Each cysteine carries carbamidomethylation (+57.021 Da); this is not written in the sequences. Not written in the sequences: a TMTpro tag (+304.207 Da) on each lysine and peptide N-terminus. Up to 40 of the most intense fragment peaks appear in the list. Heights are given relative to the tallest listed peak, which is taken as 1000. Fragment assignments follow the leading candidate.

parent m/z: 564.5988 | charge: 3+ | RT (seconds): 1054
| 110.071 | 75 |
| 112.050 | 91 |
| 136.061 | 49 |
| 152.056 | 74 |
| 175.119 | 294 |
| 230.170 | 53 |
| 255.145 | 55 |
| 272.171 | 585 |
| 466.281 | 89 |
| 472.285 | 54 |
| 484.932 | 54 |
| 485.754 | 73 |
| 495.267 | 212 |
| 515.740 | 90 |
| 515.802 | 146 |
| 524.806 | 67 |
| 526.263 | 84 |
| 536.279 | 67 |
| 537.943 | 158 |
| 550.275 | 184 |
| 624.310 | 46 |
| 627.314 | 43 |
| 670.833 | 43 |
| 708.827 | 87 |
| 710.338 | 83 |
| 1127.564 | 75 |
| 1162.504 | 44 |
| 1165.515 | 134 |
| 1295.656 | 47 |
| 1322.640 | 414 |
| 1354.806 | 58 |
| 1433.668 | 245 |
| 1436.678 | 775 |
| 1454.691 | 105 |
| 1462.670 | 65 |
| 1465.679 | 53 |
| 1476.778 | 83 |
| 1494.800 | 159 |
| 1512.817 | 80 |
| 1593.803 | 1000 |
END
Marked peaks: y(1)+ 175.12, y(2)+ 272.17, b(6)++ 485.75, b(7)++ 550.28, b(9)++ 627.31, y(2)-NH3+ 255.15, y(5)-H3PO4+ 495.27, y(6)-H3PO4+ 624.31, b(10)-H3PO4+ 1322.64, imm. H 110.07
Ranked matches: {"GHGREEEPGS[Phospho]PR": "90%"}
Formula: C60[13C]7H108N21[15N]2O26P | Calculated mass: 1690.7749 Da | Backbone bonds with an ion: 5 of 11 | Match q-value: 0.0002 | Organism: Mus musculus | Residues whose order the peaks leave open: G1-E6, P8-G9

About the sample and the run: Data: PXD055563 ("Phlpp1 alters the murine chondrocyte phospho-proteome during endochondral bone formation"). Species sampled: Mus musculus. Sample details: material: chondrocytes; extract: phosphopeptide enriched (Fe-NTA); fraction: 03. Cleavage enzyme: trypsin. Spectra were acquired on Orbitrap Fusion Lumos.